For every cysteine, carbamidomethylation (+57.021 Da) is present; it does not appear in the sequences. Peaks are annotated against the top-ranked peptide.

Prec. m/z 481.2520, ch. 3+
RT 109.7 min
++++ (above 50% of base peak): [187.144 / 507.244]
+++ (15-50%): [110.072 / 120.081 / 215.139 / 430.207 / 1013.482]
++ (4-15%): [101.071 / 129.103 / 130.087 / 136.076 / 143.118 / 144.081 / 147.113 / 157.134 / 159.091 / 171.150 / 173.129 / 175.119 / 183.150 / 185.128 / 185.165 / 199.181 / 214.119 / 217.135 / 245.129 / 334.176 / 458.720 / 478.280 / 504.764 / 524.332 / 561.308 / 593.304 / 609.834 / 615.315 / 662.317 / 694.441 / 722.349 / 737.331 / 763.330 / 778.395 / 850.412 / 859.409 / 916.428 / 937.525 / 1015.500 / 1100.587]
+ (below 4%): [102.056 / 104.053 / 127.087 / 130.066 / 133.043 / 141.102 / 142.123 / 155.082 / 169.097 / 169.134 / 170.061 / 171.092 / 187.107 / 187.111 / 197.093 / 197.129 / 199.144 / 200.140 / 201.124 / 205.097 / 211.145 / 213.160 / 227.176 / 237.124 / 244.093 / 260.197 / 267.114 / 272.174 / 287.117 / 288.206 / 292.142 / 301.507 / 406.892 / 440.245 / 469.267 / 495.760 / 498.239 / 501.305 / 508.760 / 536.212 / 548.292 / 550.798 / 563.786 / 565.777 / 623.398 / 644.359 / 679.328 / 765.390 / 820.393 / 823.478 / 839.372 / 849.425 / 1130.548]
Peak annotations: 175.119: y1; 288.206: y2; 478.280: y3; 593.304: y4; 722.349: y5; 859.409: y6; 430.207: y6^2; 916.428: y7; 458.720: y7^2; 1013.482: y8; 507.244: y8^2; 563.786: y9^2; 215.139: b2; 498.239: y8-H2O^2; 197.129: b2-H2O; 187.144: a2; 127.087: internal PG-CO; 155.082: internal PG; 183.150: internal LP-CO; 211.145: internal LP; 292.142: internal PGH; 536.212: internal PGHED; 102.056: imm(E); 110.072: imm(H); 159.091: imm(W)
Suggested sequence: TLTLPGHEDW(kyn)IR (90%)
Explained intensity: 49%; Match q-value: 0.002; Protein: Elongator complex protein 2 (ELP2, A0A8V0XTD3); Residues: 201-212; Species: Gallus gallus; Neutral mass: 1440.734 Da

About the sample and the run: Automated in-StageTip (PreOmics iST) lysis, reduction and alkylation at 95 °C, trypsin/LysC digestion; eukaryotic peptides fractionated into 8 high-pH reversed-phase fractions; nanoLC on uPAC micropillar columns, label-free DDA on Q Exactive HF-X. The sample: organism: Gallus gallus; fraction: high-pH fraction 7. Digestion enzyme: trypsin. Fragmentation = HCD.